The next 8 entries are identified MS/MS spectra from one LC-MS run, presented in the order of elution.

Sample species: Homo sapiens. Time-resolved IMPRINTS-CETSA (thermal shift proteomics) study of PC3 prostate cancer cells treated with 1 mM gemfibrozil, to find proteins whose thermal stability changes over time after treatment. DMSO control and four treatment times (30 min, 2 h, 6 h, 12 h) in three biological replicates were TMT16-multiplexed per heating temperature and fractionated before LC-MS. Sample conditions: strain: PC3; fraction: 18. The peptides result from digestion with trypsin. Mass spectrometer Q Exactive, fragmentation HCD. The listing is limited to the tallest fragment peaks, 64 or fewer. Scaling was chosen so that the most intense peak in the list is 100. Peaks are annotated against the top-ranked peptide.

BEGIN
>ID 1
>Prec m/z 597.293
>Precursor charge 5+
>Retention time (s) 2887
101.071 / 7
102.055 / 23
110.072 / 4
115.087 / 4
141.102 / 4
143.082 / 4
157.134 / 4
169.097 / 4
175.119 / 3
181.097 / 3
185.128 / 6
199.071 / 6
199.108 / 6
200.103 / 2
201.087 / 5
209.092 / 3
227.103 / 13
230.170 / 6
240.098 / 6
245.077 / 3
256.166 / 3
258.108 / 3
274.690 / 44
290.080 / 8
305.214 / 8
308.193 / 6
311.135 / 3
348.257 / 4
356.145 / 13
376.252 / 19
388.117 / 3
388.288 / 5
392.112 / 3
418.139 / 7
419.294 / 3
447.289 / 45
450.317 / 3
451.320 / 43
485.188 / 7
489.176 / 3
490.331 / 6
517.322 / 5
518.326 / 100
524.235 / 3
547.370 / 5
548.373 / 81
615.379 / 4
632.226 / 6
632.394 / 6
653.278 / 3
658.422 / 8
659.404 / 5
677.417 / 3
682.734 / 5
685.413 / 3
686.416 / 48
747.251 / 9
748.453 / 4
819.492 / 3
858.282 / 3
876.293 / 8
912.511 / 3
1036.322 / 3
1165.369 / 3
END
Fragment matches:
m/z 101.071: imm. Q
m/z 102.055: imm. E
m/z 115.087: int AA-CO
m/z 141.102: int AP-CO
m/z 143.082: int AA
m/z 157.134: int AL-CO
m/z 169.097: int AP
m/z 185.128: int AL
m/z 199.108: int PE-CO
m/z 200.103: int QA
m/z 201.087: int AE
m/z 209.092: int PE-H2O
m/z 227.103: int PE
m/z 240.098: int EQ-H2O
m/z 245.077: int DE
m/z 256.166: int ALA
m/z 258.108: int EQ
m/z 274.690: y2 2+
m/z 290.080: int EC[Carbamidomethyl]
m/z 305.214: whole tag
m/z 348.257: a1
m/z 356.145: int PEE
m/z 376.252: b1
m/z 392.112: int EM[Oxidation]D
m/z 418.139: int C[Carbamidomethyl]EQ
m/z 419.294: a2
m/z 447.289: b2
m/z 451.320: y1
m/z 485.188: int PEEE
m/z 489.176: int C[Carbamidomethyl]EQA
m/z 490.331: a3
m/z 518.326: b3
m/z 524.235: int PAPEE
m/z 548.373: y2
m/z 615.379: b4
m/z 632.226: int PEEEM[Oxidation]
m/z 653.278: int PAPEEE
m/z 658.422: a5
m/z 659.404: y3-H2O
m/z 677.417: y3
m/z 686.416: b5
m/z 747.251: int PEEEM[Oxidation]D
m/z 748.453: y4
m/z 819.492: y5
m/z 912.511: b7
Best candidate: [TMTpro]-AAAPAPEEEM[Oxidation]DEC[Carbamidomethyl]EQALAAEPK[TMTpro] selected as M+1
ID confidence: 0.98
Theoretical neutral mass: 2980.4291 Da | Protein match: Elongation factor 1-gamma (EEF1G, P26641) | Location: 254-275 | Order not fixed by the main ion series: P6-E7, E8-L17

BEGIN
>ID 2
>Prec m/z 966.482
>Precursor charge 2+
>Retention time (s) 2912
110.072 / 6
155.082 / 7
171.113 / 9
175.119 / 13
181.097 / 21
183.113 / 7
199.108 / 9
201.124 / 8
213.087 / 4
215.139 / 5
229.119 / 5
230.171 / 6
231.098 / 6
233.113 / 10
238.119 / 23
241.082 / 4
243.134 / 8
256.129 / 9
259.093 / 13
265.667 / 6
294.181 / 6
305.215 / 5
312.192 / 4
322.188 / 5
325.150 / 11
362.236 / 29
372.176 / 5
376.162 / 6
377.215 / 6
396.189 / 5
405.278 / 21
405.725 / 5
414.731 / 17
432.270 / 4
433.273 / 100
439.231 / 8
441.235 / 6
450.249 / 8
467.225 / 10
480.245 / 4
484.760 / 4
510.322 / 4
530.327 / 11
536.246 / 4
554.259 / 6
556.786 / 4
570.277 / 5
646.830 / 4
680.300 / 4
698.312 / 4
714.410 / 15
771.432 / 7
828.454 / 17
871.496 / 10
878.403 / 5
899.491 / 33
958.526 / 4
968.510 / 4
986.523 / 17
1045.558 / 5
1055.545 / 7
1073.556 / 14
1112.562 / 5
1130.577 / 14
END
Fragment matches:
m/z 155.082: int GP
m/z 171.113: int PT-CO
m/z 181.097: int PT-H2O
m/z 199.108: int PT
m/z 201.124: int EV-CO
m/z 215.139: int TI
m/z 229.119: int EV
m/z 231.098: int EE-CO
m/z 233.113: y2
m/z 238.119: int GPT-H2O
m/z 241.082: int EE-H2O
m/z 243.134: int IE
m/z 256.129: int GPT
m/z 259.093: int EE
m/z 294.181: int PTI-H2O
m/z 305.215: whole tag
m/z 312.192: int PTI
m/z 362.236: b1
m/z 372.176: int IEE
m/z 396.189: int PPSGG
m/z 405.278: a2
m/z 433.273: b2
m/z 441.235: int PTIE
m/z 467.225: int PPSGGA
m/z 530.327: b3
m/z 570.277: int PTIEE
m/z 714.410: b5
m/z 771.432: b6
m/z 828.454: b7
m/z 871.496: a8
m/z 899.491: b8
m/z 958.526: a9
m/z 968.510: b9-H2O
m/z 986.523: b9
m/z 1045.558: a10
m/z 1055.545: b10-H2O
m/z 1073.556: b10
m/z 1112.562: b11-H2O
m/z 1130.577: b11
Best candidate: [TMTpro]-GAPPSGGASSGPTIEEVD
ID confidence: 0.99
Theoretical neutral mass: 1930.9445 Da | Protein match: Heat shock cognate 71 kDa protein (HSPA8, P11142) | Location: 629-646 | Order not fixed by the main ion series: P4-S5, P12-E16, V17-D18

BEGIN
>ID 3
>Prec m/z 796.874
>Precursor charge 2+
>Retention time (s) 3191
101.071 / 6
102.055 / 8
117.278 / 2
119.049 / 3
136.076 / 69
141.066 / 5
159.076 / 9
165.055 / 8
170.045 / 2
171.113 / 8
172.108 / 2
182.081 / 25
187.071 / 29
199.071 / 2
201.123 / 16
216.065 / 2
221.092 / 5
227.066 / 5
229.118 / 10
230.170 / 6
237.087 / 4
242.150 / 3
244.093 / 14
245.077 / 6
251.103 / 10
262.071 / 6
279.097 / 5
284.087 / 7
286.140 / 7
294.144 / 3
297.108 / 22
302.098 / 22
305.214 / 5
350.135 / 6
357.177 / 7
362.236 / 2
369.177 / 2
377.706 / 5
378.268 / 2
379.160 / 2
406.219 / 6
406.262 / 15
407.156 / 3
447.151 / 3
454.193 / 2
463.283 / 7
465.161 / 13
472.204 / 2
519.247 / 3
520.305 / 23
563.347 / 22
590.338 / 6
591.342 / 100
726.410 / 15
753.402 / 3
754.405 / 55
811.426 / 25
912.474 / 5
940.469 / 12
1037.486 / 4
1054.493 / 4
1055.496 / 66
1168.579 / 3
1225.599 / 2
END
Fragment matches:
m/z 102.055: imm. E
m/z 136.076: imm. Y
m/z 159.076: int GE-CO
m/z 171.113: int LG
m/z 182.081: y1
m/z 187.071: int GE
m/z 201.123: int DL-CO
m/z 221.092: int YG
m/z 227.066: int ED-H2O
m/z 229.118: int DL
m/z 242.150: int LGA
m/z 244.093: int GAD
m/z 245.077: int ED
m/z 279.097: y2-H2O
m/z 284.087: int GED-H2O
m/z 286.140: int DLG
m/z 297.108: y2
m/z 302.098: int GED
m/z 305.214: whole tag
m/z 350.135: y3-H2O
m/z 357.177: int DLGA
m/z 378.268: a1
m/z 406.262: b1
m/z 407.156: y4-H2O
m/z 463.283: b2
m/z 465.161: int YGED
m/z 520.305: b3
m/z 563.347: a4
m/z 591.342: b4
m/z 726.410: a5
m/z 754.405: b5
m/z 811.426: b6
m/z 912.474: a7
m/z 940.469: b7
m/z 1037.486: b8-H2O
m/z 1055.496: b8
m/z 1168.579: b9
m/z 1225.599: b10
Best candidate: [TMTpro]-TGGAYGEDLGADY
ID confidence: 0.99
Theoretical neutral mass: 1591.7327 Da | Protein match: Fatty acid synthase (FASN, P49327) | Location: 2450-2462 | Order not fixed by the main ion series: none

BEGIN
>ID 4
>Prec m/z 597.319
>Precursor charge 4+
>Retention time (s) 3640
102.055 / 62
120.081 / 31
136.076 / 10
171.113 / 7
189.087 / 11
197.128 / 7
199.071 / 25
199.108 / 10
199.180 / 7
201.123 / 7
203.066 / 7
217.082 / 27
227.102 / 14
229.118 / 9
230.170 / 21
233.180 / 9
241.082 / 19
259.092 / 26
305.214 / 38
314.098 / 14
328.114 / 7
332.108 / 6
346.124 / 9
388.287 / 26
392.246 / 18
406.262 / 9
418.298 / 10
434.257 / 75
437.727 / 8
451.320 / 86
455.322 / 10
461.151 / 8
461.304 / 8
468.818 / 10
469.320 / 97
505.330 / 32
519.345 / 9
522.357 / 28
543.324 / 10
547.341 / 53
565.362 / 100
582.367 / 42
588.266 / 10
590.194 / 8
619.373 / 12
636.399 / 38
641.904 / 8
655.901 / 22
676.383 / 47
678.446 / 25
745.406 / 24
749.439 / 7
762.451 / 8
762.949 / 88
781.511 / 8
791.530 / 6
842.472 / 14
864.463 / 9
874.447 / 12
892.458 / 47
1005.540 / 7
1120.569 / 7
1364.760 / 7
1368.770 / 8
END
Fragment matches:
m/z 102.055: imm. E
m/z 305.214: whole tag
m/z 314.098: int DSE-H2O
m/z 328.114: int ESE-H2O
m/z 332.108: int DSE
m/z 346.124: int ESE
m/z 406.262: a1
m/z 434.257: b1
m/z 451.320: y1
m/z 461.151: int DSEE
m/z 519.345: a2
m/z 547.341: b2
m/z 565.362: y2
m/z 676.383: b3
m/z 678.446: y3
m/z 745.406: b4-H2O
m/z 791.530: y4
m/z 864.463: a5
m/z 874.447: b5-H2O
m/z 892.458: b5
m/z 1005.540: b6
m/z 1120.569: b7
Best candidate: [TMTpro]-EIESEIDSEEELINK[TMTpro] selected as M+1
ID confidence: 0.99
Theoretical neutral mass: 2384.2456 Da | Protein match: DNA replication licensing factor MCM6 (MCM6, Q14566) | Location: 755-769 | Order not fixed by the main ion series: S4-E5, S8-E11

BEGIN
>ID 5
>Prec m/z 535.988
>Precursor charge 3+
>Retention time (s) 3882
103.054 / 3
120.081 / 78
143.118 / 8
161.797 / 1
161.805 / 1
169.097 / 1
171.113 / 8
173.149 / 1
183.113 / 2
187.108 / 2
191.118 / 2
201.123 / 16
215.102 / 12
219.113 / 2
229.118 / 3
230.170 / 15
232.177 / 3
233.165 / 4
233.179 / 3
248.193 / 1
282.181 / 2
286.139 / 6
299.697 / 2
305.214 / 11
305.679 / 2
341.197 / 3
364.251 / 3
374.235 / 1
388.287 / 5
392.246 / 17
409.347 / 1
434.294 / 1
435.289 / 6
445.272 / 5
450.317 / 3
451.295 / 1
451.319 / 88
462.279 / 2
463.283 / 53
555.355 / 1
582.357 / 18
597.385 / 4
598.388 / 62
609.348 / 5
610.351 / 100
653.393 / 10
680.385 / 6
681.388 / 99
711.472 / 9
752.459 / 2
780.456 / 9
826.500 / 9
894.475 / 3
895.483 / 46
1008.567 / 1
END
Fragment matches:
m/z 120.081: imm. F
m/z 143.118: int AV-CO
m/z 171.113: int AV
m/z 187.108: int VD-CO
m/z 191.118: int AF-CO
m/z 201.123: int DL-CO
m/z 215.102: int VD
m/z 219.113: int AF
m/z 229.118: int DL
m/z 286.139: int AVD
m/z 299.697: y2 2+
m/z 305.214: whole tag
m/z 364.251: a1
m/z 392.246: b1
m/z 434.294: y1-NH3
m/z 435.289: a2
m/z 445.272: b2-H2O
m/z 451.319: y1
m/z 463.283: b2
m/z 582.357: a3
m/z 598.388: y2
m/z 610.351: b3
m/z 653.393: a4
m/z 681.388: b4
m/z 711.472: y3
m/z 752.459: a5
m/z 780.456: b5
m/z 826.500: y4
m/z 895.483: b6
m/z 1008.567: b7
Best candidate: [TMTpro]-SAFAVDLFK[TMTpro]
ID confidence: 0.99
Theoretical neutral mass: 1604.9423 Da | Protein match: Serpin B5 (SERPINB5, P36952) | Location: 9-17 | Order not fixed by the main ion series: none

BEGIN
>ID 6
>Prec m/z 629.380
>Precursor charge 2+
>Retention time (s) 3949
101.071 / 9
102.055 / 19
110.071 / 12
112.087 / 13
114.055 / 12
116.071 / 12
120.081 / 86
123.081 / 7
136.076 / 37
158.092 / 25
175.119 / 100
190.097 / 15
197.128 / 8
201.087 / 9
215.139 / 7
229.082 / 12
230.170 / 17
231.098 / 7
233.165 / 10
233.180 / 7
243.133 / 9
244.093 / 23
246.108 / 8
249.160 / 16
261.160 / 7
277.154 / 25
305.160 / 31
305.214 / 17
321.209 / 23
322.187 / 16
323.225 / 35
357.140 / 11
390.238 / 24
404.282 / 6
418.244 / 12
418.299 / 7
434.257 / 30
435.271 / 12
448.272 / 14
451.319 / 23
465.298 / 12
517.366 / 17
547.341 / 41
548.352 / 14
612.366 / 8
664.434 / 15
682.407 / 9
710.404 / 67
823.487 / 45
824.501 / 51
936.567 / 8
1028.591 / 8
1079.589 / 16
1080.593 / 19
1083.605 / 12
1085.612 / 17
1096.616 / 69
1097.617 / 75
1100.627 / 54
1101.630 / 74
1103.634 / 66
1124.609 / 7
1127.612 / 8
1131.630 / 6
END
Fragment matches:
m/z 102.055: imm. E
m/z 112.087: imm. R-NH3
m/z 120.081: imm. F
m/z 136.076: imm. Y
m/z 158.092: y1-NH3
m/z 175.119: y1
m/z 305.160: y2-NH3
m/z 305.214: whole tag
m/z 322.187: y2
m/z 390.238: int LYL
m/z 418.244: y3-NH3
m/z 434.257: b1
m/z 435.271: y3
m/z 547.341: b2
m/z 548.352: y4
m/z 682.407: a3
m/z 710.404: b3
m/z 823.487: b4
m/z 824.501: y6
m/z 936.567: b5
Best candidate: [TMTpro]-ELYLLFR
ID confidence: 0.99
Theoretical neutral mass: 1256.7453 Da | Order not fixed by the main ion series: none

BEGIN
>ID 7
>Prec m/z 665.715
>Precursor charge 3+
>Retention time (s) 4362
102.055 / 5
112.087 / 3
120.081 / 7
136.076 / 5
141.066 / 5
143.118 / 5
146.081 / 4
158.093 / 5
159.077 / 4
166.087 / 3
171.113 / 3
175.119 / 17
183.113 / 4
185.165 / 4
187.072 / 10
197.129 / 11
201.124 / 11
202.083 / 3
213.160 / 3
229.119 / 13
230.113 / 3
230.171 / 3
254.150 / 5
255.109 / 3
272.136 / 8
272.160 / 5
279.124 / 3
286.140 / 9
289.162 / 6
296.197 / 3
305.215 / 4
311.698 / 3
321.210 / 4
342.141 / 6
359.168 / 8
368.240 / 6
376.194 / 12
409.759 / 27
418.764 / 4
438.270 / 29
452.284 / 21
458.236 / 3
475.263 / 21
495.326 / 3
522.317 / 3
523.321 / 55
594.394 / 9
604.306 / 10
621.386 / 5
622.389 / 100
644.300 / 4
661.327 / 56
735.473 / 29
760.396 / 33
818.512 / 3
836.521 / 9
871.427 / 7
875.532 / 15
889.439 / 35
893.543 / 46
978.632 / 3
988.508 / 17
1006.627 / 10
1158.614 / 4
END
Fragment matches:
m/z 102.055: imm. E
m/z 112.087: imm. R-NH3
m/z 120.081: imm. F
m/z 141.066: int TG-H2O
m/z 143.118: int AV-CO
m/z 158.093: y1-NH3
m/z 159.077: int TG
m/z 171.113: int AV
m/z 175.119: y1
m/z 185.165: int VL-CO
m/z 187.072: int GE
m/z 201.124: int VE-CO
m/z 202.083: int SN
m/z 213.160: int VL
m/z 229.119: int VE
m/z 254.150: int LTG-H2O
m/z 272.136: y2-NH3
m/z 272.160: int LTG
m/z 286.140: int EVG
m/z 289.162: y2
m/z 305.215: whole tag
m/z 359.168: y3-NH3
m/z 376.194: y3
m/z 452.284: b1
m/z 458.236: y4-NH3
m/z 475.263: y4
m/z 495.326: a2
m/z 523.321: b2
m/z 594.394: a3
m/z 604.306: y5
m/z 622.389: b3
m/z 644.300: y6-NH3
m/z 661.327: y6
m/z 735.473: b4
m/z 760.396: y7
m/z 818.512: b5-H2O
m/z 836.521: b5
m/z 871.427: y8-H2O
m/z 875.532: b6-H2O
m/z 889.439: y8
m/z 893.543: b6
m/z 978.632: a7
m/z 988.508: y9
m/z 1006.627: b7
m/z 1158.614: y11
Best candidate: [TMTpro]-FAVLTGLVEVGEVSNR selected as M+1
ID confidence: 0.99
Theoretical neutral mass: 1993.1169 Da | Protein match: Lipopolysaccharide-responsive and beige-like anchor protein (LRBA, P50851) | Location: 48-63 | Order not fixed by the main ion series: none

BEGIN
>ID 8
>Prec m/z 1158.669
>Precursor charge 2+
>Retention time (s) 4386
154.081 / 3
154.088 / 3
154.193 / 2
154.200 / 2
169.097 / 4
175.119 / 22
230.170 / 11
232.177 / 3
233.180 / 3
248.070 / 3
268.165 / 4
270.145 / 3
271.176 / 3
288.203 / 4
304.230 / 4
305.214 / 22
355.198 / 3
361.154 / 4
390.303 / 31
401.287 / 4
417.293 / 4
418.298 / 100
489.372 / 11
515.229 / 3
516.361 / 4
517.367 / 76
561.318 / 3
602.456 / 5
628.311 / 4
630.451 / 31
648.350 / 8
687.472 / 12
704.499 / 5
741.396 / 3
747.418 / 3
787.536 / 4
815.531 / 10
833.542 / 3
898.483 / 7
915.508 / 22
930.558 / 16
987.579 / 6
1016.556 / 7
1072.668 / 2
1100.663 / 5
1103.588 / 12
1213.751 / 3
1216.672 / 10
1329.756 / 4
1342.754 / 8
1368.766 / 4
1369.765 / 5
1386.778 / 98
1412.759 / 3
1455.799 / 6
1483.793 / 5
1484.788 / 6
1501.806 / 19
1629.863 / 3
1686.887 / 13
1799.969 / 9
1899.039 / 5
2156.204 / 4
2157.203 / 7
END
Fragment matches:
m/z 169.097: int PA
m/z 175.119: y1
m/z 248.070: int SC[Carbamidomethyl]
m/z 268.165: int PAV
m/z 270.145: int TPA
m/z 271.176: y2-NH3
m/z 288.203: y2
m/z 305.214: whole tag
m/z 355.198: int PAVS
m/z 361.154: int SC[Carbamidomethyl]I
m/z 390.303: a1
m/z 401.287: y3
m/z 418.298: b1
m/z 489.372: a2
m/z 515.229: int PAVSC[Carbamidomethyl]
m/z 517.367: b2
m/z 561.318: y4
m/z 602.456: a3
m/z 628.311: int PAVSC[Carbamidomethyl]I
m/z 630.451: b3
m/z 648.350: y5
m/z 687.472: b4
m/z 747.418: y6
m/z 787.536: a5
m/z 815.531: b5
m/z 898.483: y8-NH3
m/z 915.508: y8
m/z 930.558: b6
m/z 987.579: b7
m/z 1016.556: y9
m/z 1072.668: a8
m/z 1100.663: b8
m/z 1103.588: y10
m/z 1213.751: b9
m/z 1216.672: y11
m/z 1329.756: y12
m/z 1368.766: y13-H2O
m/z 1369.765: y13-H2O isotope
m/z 1386.778: y13
m/z 1483.793: y14-H2O
m/z 1484.788: y14-NH3
m/z 1501.806: y14
m/z 1629.863: y15
m/z 1686.887: y16
m/z 1799.969: y17
m/z 1899.039: y18
Best candidate: [TMTpro]-LVIGQN[Deamidated]GILSTPAVSC[Carbamidomethyl]IIR
ID confidence: 0.99
Theoretical neutral mass: 2315.3207 Da | Protein match: Phosphoglucomutase-1 (PGM1, P36871) | Location: 86-104 | Order not fixed by the main ion series: P12-A13